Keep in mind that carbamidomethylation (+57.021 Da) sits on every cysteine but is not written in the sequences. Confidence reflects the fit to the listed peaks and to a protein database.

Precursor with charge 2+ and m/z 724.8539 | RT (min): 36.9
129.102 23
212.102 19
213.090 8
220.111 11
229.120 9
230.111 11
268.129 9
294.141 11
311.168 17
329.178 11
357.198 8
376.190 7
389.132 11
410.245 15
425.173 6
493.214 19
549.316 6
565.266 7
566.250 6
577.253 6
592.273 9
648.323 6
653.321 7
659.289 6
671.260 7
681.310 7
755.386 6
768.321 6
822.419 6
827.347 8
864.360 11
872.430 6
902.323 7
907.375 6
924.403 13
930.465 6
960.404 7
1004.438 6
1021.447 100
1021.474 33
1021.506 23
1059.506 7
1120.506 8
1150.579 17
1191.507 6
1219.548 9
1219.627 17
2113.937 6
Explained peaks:
* 212.10 = b2-H2O
* 230.11 = b2
* 311.17 = b3-H2O
* 329.18 = b3
* 827.35 = y6
* 907.38 = y7-NH3
* 924.40 = y7
* 1021.45 = y8
* 1120.51 = y9
What it could be:
* QTVVPPPMCTYR - 0.90
Modifications: only the fixed ones
Elemental formula: C63H101N17O18S2
Calculated mass: 1447.6952 Da
Precursor error: -1.3 ppm
Matched intensity: 33%
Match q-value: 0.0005
From protein: Elongator complex protein 1 (Elp1, Q7TT37)
Location: 406-417
Taxon: Mus musculus

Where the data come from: Sample from Mus musculus. The sample: material: testis; genotype: PRSS37-EGFP knock-in heterozygous; extract: anti-GFP immunoprecipitation. The protease used was trypsin. The mass spectrometer was TripleTOF 5600.